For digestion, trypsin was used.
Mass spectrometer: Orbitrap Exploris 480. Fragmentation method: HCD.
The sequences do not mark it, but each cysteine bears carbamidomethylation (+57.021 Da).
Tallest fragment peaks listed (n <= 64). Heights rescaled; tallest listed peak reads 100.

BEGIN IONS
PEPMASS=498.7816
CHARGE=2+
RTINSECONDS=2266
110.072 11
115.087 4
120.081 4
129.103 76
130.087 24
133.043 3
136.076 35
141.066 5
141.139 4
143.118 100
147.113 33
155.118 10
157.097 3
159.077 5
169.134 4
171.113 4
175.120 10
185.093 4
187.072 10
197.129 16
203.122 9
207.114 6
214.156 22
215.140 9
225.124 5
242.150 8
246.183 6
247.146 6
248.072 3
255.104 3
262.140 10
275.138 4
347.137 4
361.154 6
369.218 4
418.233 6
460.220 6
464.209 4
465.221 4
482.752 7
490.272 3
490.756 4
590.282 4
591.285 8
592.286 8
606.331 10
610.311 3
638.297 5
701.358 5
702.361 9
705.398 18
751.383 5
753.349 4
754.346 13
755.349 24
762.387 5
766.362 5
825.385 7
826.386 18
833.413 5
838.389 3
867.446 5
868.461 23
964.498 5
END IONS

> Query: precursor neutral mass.
Multiplying (m/z − 1.00728) by 2 gives a neutral mass of 995.549 Da.

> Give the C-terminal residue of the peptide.
Lysine, symbol K.

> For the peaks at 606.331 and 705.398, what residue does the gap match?
The match is valine (V): gap 99.067, residue mass 99.068.

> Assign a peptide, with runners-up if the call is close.
KYVSCLVK - 99%

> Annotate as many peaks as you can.
129.103 y1-H2O+ | 130.087 y1-NH3+ | 133.043 imm. C(cam) | 136.076 imm. Y | 147.113 y1+ | 246.183 y2+ | 275.138 b2-NH3+ | 347.137 internal VSC | 361.154 internal SCL | 460.220 internal VSCL | 490.272 precursor-NH3++ | 606.331 y5+ | 638.297 b5+ | 705.398 y6+ | 751.383 b6+ | 868.461 y7+

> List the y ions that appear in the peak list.
y1, y2, y5, y6 and y7.